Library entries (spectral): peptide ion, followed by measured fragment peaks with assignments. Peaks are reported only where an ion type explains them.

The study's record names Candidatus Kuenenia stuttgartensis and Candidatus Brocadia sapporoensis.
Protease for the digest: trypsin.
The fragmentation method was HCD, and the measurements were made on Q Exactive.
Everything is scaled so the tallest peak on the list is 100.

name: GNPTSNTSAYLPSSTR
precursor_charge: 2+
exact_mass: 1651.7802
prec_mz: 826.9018
peaks:
- [136.08, 21.8, "Y immonium"]
- [171.11, 20.7, "int. PT-CO"]
- [172.07, 9.5, "b2"]
- [175.12, 19.8, "y1"]
- [181.10, 8.4, "int. PT-H2O"]
- [183.15, 100.0, "int. LP-CO"]
- [199.11, 21.7, "int. PT"]
- [211.14, 48.7, "int. LP"]
- [252.10, 5.8, "b3-NH3"]
- [353.15, 6.2, "b4-NH3"]
- [374.21, 6.2, "int. YLP"]
- [400.18, 8.4, "int. NPTS"]
- [530.26, 11.7, "y5-NH3"]
- [547.29, 83.3, "y5"]
- [660.37, 29.2, "y6"]
- [823.43, 28.0, "y7"]
- [894.47, 23.7, "y8"]
- [981.50, 37.4, "y9"]
- [1082.55, 20.5, "y10"]
- [1196.60, 18.3, "y11"]
- [1266.60, 5.1, "y12-NH3"]
- [1283.63, 28.7, "y12"]
- [1384.68, 10.4, "y13"]
Match confidence: 0.99

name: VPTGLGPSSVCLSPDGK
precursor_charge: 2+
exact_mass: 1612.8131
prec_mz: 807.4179
peaks:
- [129.10, 33.4, "y1-H2O"]
- [130.09, 11.7, "y1-NH3"]
- [147.11, 15.3, "y1"]
- [169.13, 36.9, "a2"]
- [171.11, 20.7, "int. GL"]
- [186.12, 11.4, "y2-H2O"]
- [197.13, 36.4, "b2"]
- [199.11, 30.0, "int. PT"]
- [204.14, 77.1, "y2"]
- [213.09, 9.5, "int. PD"]
- [238.12, 25.0, "int. PTG-H2O"]
- [256.13, 41.9, "int. PTG"]
- [298.18, 11.5, "b3"]
- [319.16, 11.1, "y3"]
- [337.19, 12.2, "b4-H2O"]
- [355.20, 25.2, "b4"]
- [369.21, 34.7, "int. PTGL"]
- [416.22, 100.0, "y4"]
- [426.24, 13.3, "int. PTGLG"]
- [440.29, 43.4, "a5"]
- [468.28, 12.5, "b5"]
- [497.31, 10.3, "a6"]
- [503.25, 53.4, "y5"]
- [525.31, 9.3, "b6"]
- [545.27, 9.8, "y11²⁺"]
- [616.33, 15.0, "y6"]
- [719.34, 32.6, "y7"]
- [757.88, 15.7, "y16²⁺"]
- [818.41, 12.1, "y8"]
- [905.44, 13.6, "y9"]
- [992.48, 9.2, "y10"]
- [1089.53, 42.5, "y11"]
- [1146.55, 67.9, "y12"]
- [1316.66, 17.7, "y14"]
- [1417.71, 17.4, "y15"]
Match confidence: 0.99